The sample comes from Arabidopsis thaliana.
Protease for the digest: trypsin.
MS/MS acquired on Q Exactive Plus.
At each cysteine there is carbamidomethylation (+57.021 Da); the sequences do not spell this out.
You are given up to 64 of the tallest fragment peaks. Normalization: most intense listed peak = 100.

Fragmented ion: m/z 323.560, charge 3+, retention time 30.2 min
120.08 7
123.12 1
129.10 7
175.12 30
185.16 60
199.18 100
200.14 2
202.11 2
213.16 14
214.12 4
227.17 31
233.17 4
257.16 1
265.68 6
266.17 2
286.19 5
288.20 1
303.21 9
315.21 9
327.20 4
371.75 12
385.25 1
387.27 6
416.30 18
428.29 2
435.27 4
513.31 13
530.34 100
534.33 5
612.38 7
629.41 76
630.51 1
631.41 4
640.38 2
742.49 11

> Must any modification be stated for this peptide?
Negative.

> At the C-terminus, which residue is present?
R, arginine.

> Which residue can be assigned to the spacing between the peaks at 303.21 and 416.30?
Measured gap 113.09 versus residue mass 113.08: a match to leucine or isoleucine (L/I).

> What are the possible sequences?
- LLLVNLKR, very strong

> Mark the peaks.
199.18 a(2), 530.34 y(4), 629.41 y(5), 185.16 int(LV-CO), 227.17 b(2), 175.12 y(1), 416.30 y(3), 213.16 int(LV), 513.31 y(4)-NH3, 371.75 y(6)(2+), 742.49 y(6), 315.21 y(5)(2+), 303.21 y(2), 612.38 y(5)-NH3, 265.68 y(4)(2+), 286.19 y(2)-NH3, 214.12 int(VN), 428.29 y(7)(2+), 200.14 y(3)-NH3(2+), 257.16 y(4)-NH3(2+)

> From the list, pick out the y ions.
y1, y2, y3, y4, y5, y6 and y7.

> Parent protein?
Histone H1.2 (At2g30620, P26569), residues 105 to 112 (shared; other genes: 2).

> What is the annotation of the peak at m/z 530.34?
That's y(4) at m/z 530.34, in other words the last 4 residues (NLKR), charge 1+.